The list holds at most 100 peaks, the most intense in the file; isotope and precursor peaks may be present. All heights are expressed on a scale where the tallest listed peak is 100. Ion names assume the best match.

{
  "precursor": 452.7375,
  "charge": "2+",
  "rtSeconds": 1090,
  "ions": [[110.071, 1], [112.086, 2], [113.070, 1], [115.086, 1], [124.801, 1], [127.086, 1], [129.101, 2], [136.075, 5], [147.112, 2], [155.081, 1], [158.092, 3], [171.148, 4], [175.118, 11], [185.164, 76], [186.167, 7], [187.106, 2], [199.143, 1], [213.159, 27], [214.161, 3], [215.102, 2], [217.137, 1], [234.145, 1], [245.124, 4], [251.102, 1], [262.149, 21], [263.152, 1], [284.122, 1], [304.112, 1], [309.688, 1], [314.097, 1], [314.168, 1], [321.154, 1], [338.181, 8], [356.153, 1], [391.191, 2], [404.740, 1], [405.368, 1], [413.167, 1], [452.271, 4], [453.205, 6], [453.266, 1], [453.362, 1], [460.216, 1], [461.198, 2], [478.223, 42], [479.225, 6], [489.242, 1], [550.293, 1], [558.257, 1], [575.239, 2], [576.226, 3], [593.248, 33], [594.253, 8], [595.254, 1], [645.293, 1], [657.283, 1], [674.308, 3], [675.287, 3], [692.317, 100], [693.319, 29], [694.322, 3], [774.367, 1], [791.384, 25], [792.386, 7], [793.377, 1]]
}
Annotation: 112.086 [imm(R-NH3)], 158.092 [y1-NH3+], 171.148 [int(VV-CO)], 175.118 [y1+], 185.164 [a2+], 186.167 [a2+ isotope], 187.106 [int(VD-CO)], 199.143 [int(VV)], 213.159 [b2+], 214.161 [b2+ isotope], 215.102 [int(VD)], 245.124 [y2-NH3+], 262.149 [y2+], 263.152 [y2+ isotope], 304.112 [int(SES)], 314.168 [int(VVD)], 391.191 [y3+], 460.216 [y4-H2O+], 461.198 [y4-NH3+], 478.223 [y4+], 479.225 [y4+ isotope], 575.239 [y5-H2O+], 576.226 [y5-NH3+], 593.248 [y5+], 594.253 [y5+ isotope], 595.254 [y5+ 2nd isotope], 674.308 [y6-H2O+], 675.287 [y6-NH3+], 692.317 [y6+], 693.319 [y6+ isotope], 694.322 [y6+ 2nd isotope], 791.384 [y7+], 792.386 [y7+ isotope]
Hits: {"IVVDSESR": "99%"}
PTMs: none; Calculated monoisotopic mass: 903.4662 Da; Explained intensity: 90%; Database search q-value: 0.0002; Organism: Homo sapiens; Measured neutral mass: 903.460 Da; Order taken from the database: none

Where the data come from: The sample material stems from Homo sapiens. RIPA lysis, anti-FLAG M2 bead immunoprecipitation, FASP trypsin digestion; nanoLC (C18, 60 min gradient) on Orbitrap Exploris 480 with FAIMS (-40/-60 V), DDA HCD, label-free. The protein sample was treated with trypsin for digestion. Fragmentation was carried out by HCD, with Orbitrap Exploris 480 as the instrument.